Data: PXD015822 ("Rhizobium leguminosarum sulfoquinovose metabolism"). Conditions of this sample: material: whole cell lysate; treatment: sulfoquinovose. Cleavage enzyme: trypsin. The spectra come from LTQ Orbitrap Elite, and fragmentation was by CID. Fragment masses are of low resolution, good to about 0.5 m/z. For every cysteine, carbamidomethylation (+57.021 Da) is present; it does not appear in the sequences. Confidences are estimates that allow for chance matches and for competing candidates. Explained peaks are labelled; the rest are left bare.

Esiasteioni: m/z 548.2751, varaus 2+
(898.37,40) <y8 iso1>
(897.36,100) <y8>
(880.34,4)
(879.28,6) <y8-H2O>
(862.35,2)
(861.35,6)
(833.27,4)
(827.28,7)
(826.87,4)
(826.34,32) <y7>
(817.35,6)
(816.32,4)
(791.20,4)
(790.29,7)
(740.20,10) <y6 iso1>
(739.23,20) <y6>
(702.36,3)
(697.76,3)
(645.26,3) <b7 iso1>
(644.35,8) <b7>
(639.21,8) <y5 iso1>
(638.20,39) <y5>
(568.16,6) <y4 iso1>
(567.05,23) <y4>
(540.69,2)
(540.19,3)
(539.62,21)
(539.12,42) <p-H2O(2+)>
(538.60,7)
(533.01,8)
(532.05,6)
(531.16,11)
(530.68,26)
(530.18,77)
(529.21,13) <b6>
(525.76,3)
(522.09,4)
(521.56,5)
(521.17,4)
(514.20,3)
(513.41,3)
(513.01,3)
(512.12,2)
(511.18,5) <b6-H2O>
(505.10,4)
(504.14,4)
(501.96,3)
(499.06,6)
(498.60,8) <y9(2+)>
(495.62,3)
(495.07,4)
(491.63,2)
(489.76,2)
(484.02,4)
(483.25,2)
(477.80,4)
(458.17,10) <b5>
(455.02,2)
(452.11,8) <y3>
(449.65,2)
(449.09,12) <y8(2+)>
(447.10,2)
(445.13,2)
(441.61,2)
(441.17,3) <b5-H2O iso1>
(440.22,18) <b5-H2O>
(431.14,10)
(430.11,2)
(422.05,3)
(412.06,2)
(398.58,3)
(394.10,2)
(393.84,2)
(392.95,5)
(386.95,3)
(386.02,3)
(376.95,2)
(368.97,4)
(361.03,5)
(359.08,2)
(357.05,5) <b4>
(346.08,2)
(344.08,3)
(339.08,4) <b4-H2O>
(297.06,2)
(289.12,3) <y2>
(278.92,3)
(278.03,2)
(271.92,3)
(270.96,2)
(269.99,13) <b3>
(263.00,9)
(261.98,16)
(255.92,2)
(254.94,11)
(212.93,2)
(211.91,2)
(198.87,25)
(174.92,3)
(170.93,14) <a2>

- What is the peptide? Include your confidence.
  VVASTADYNR
Posterior probability: 99%

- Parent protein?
  LPS export ABC transporter periplasmic protein LptC (EHI47_28150, A0A444HPA5, Rhizobium leguminosarum), residues 128 to 137 (not unique: other genes encoding it, 14).

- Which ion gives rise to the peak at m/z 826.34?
  The ion observed at m/z 826.34 is y7. It represents the last 7 residues (STADYNR), charge 1+.

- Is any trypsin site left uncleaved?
  No, none.